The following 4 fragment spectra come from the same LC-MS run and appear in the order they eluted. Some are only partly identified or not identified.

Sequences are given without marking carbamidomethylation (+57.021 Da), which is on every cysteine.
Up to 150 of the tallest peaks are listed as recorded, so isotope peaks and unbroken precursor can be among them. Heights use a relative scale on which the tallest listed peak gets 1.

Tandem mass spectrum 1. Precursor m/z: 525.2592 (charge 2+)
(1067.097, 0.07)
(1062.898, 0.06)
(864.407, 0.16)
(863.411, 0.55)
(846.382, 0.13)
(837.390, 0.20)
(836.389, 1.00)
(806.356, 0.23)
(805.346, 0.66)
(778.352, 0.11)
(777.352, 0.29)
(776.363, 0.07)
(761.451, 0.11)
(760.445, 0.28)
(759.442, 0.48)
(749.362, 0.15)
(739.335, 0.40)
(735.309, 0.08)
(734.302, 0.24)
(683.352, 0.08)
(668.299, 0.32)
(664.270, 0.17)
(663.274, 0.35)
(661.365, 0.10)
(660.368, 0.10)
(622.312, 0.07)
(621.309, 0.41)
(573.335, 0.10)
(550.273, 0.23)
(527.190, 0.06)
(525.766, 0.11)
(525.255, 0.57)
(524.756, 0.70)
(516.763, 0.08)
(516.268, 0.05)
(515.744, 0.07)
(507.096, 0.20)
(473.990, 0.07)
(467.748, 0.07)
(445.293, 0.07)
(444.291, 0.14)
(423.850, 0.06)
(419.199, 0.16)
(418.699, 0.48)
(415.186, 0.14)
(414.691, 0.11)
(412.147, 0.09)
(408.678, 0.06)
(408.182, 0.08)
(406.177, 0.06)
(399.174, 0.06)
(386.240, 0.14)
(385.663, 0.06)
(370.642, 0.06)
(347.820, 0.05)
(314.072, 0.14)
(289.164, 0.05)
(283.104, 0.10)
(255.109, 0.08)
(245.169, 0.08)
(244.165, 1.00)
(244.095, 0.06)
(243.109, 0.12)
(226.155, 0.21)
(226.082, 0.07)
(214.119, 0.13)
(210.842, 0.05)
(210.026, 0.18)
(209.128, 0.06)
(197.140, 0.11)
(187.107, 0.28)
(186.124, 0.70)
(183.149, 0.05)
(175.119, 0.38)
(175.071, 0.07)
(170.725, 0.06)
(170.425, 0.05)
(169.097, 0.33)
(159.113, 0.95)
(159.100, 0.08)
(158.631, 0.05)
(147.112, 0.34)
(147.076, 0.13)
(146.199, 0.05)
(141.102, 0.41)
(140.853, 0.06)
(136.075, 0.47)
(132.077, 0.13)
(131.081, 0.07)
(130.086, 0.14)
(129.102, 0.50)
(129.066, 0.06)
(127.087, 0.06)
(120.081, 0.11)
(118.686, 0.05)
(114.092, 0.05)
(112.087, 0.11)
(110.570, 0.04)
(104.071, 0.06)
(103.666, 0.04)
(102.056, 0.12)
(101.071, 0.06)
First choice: SVNQANFNR
Conf.: 95%
Matched peaks:
* 175.12 = y1
* 289.16 = y2
* 550.27 = y4
* 621.31 = y5
* 749.36 = y6
* 863.41 = y7
* 187.11 = b2
* 846.38 = y7-NH3
* 169.10 = b2-H2O
* 159.11 = a2
* 101.07 = immonium Q
* 112.09 = immonium R-NH3
* 120.08 = immonium F
* 622.31 = y5 13C
* 864.41 = y7 13C

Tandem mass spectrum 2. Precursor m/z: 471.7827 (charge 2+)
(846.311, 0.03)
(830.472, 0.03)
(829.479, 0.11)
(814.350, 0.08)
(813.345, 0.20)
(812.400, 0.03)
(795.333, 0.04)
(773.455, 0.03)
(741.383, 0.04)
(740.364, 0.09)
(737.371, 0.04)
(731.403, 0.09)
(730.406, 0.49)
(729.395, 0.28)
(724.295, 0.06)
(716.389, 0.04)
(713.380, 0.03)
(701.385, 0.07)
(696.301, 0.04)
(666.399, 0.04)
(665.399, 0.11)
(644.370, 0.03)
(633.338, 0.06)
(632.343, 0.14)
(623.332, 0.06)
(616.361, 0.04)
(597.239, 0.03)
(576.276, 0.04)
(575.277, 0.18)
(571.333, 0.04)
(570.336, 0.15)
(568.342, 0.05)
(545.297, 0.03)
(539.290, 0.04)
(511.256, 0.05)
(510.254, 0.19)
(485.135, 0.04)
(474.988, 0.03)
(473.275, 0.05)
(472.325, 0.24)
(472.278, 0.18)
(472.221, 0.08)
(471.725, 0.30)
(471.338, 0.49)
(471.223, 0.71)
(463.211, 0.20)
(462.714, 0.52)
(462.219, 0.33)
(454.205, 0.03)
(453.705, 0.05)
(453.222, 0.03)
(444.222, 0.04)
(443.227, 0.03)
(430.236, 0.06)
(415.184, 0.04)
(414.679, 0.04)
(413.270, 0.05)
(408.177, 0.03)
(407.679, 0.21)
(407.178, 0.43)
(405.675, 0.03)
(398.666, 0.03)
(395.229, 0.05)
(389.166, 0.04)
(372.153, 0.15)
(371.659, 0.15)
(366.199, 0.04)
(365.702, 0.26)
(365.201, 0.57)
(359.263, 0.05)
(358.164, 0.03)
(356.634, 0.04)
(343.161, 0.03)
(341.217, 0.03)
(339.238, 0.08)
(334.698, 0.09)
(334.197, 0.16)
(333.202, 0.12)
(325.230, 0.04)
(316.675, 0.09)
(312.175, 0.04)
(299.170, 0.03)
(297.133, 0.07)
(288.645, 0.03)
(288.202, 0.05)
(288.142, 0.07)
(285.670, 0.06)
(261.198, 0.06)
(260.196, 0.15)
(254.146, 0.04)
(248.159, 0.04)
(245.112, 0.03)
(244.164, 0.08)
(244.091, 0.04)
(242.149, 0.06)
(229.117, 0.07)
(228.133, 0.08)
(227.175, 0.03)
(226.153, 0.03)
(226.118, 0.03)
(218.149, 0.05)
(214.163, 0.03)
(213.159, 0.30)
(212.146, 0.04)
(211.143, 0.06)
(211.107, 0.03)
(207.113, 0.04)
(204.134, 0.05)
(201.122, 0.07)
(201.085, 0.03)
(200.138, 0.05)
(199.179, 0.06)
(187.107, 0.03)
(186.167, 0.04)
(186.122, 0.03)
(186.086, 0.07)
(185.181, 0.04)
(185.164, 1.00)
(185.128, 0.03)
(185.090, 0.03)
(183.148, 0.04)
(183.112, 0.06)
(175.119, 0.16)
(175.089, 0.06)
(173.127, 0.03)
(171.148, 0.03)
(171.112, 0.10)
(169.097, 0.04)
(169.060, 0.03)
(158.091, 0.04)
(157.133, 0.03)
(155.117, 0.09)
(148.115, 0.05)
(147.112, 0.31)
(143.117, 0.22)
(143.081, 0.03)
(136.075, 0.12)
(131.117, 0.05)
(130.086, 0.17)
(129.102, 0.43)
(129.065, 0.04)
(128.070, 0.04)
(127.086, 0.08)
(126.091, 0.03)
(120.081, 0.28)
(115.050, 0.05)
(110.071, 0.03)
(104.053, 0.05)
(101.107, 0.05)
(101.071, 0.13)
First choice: LVNEQVIK
Conf.: 95%
Matched peaks:
* 147.11 = y1
* 260.20 = y2
* 359.26 = y3
* 244.16 = y4^2
* 616.36 = y5
* 730.41 = y6
* 829.48 = y7
* 213.16 = b2
* 129.10 = y1-H2O
* 130.09 = y1-NH3
* 713.38 = y6-NH3
* 185.16 = a2
* 341.22 = int. QVI
* 343.16 = int. VNE
* 101.07 = immonium Q
* 101.11 = immonium K
* 148.12 = y1 13C
* 214.16 = b2 13C
* 261.20 = y2 13C
* 731.40 = y6 13C

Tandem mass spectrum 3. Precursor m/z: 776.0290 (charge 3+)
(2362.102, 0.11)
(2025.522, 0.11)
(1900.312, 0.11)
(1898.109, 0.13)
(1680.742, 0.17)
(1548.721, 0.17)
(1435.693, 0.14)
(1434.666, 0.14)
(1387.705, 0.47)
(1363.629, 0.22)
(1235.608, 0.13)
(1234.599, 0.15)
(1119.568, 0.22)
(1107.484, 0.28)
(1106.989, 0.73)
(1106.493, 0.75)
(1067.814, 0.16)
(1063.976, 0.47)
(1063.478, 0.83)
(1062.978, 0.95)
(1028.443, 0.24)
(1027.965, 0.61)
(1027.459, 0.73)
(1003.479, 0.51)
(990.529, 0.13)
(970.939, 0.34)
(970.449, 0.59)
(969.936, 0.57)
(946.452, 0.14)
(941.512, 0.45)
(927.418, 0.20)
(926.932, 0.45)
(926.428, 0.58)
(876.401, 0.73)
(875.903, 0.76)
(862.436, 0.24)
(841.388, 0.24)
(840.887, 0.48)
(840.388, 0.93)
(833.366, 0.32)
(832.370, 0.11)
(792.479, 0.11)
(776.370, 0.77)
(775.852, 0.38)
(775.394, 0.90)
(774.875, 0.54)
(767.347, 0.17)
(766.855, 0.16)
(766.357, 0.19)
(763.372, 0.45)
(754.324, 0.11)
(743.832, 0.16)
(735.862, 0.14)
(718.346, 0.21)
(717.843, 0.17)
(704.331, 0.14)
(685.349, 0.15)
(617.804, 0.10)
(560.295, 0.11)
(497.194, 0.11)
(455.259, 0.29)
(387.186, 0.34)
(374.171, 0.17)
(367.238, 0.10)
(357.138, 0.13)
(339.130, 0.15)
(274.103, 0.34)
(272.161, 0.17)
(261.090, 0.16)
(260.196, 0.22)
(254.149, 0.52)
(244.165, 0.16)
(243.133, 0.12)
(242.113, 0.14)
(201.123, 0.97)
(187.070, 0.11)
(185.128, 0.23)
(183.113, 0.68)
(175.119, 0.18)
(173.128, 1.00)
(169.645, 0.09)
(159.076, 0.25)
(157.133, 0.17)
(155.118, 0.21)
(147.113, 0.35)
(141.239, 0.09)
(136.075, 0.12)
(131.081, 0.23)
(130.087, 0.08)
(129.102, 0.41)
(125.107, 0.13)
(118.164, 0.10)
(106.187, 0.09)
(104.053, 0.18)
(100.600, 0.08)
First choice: no peptide assigned

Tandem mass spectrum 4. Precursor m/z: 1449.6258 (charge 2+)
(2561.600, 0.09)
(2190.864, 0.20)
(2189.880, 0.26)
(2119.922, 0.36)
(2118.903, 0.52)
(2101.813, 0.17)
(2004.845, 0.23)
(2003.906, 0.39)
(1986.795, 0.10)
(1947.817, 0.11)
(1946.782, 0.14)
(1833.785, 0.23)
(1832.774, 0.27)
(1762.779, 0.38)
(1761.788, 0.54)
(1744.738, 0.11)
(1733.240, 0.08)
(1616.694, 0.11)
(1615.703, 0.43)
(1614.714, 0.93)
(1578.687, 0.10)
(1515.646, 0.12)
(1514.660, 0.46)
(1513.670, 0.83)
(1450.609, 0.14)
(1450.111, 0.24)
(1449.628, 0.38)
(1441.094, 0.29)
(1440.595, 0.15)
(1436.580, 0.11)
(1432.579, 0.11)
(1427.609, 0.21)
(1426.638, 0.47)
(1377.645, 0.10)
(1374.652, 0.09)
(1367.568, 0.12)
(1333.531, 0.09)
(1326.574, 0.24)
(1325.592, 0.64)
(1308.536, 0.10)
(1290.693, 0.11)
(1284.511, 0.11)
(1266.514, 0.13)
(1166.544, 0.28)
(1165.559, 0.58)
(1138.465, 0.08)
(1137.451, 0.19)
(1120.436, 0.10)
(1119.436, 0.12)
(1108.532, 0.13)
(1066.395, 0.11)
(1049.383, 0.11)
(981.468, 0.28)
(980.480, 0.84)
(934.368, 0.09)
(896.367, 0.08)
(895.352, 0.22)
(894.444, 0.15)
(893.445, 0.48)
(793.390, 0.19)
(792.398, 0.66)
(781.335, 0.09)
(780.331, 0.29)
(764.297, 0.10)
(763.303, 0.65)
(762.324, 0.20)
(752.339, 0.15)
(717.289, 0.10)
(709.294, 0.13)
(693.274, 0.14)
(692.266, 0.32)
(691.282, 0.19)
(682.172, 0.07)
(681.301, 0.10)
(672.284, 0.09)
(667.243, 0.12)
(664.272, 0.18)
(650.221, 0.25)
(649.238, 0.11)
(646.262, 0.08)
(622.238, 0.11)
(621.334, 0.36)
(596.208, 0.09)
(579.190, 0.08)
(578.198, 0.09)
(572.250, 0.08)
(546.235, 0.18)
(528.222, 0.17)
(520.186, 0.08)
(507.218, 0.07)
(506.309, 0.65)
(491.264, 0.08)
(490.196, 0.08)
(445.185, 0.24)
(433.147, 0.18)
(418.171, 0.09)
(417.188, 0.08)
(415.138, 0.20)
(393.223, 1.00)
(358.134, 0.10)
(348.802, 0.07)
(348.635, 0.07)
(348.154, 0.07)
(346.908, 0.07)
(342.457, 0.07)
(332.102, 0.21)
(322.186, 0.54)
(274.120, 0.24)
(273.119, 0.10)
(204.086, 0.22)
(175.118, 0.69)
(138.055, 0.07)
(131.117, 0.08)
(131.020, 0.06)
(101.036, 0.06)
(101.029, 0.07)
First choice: no peptide assigned

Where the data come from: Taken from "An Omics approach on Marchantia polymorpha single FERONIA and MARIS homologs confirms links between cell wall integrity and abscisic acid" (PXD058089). The biological source of the sample is Marchantia polymorpha. Experimental condition: run type: fraction series; material: thallus with rhizoids; pooled conditions: Tak-1, Tak-2, Mpfer-1, Mpmri-1; extract: strong cation exchange fractionation; fraction: SCX fraction 5. The peptides result from digestion with trypsin. Mass spectrometer Q Exactive Plus, fragmentation HCD.